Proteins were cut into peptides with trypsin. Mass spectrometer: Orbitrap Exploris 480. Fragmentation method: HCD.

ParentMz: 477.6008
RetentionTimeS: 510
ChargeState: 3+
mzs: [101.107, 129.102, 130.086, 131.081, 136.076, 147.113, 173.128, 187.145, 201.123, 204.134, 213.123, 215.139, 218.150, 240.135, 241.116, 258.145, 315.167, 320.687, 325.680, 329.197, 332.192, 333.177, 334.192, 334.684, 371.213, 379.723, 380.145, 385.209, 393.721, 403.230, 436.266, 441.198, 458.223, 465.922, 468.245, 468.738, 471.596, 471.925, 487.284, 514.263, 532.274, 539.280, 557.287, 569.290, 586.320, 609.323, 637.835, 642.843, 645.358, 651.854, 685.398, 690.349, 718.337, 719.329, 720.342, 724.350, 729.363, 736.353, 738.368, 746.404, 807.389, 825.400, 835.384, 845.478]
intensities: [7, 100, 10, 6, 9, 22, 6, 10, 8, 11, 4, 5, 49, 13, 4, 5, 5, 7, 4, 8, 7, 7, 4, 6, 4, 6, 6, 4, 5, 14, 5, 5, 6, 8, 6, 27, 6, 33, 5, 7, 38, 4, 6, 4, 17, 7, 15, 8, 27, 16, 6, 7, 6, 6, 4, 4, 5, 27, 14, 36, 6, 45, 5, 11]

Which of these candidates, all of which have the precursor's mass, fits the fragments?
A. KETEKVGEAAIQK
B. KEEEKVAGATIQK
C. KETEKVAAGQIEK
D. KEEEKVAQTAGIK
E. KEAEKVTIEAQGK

E = KEAEKVTIEAQGK. In terms of matched b and y ions, the counts are 4 for A, 4 for B, 6 for C, 4 for D and 15 for E.

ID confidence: secure, 99%
Fragment ions: 101.107 a_1+ | 129.102 y_1-H2O+ | 130.086 y_1-NH3+ | 147.113 y_1+ | 173.128 VT-CO internal | 187.145 TI-CO internal | 201.123 VT internal | 204.134 y_2+ | 215.139 TI internal | 240.135 b_2-H2O+ | 241.116 b_2-NH3+ | 258.145 b_2+ | 315.167 y_3-NH3+ | 332.192 y_3+ | 334.192 b_6-H2O++ | 334.684 b_6-NH3++ | 385.209 b_7-NH3++ | 393.721 b_7++ | 403.230 y_4+ | 441.198 b_4-NH3+ | 458.223 b_4+ | 471.596 precursor-H2O+++ | 471.925 precursor-NH3+++ | 487.284 y_9++ | 514.263 y_5-H2O+ | 532.274 y_5+ | 569.290 b_5-NH3+ | 586.320 b_5+ | 642.843 b_12++ | 645.358 y_6+ | 651.854 y_12++ | 746.404 y_7+ | 845.478 y_8+
Probably co-isolated: KSEYIDAK (2+), giving 218.150 y_2+ | 333.177 y_3+ | 609.323 y_5+ | 736.353 b_6+ | 738.368 y_6+ | 807.389 b_7+ | 825.400 y_7+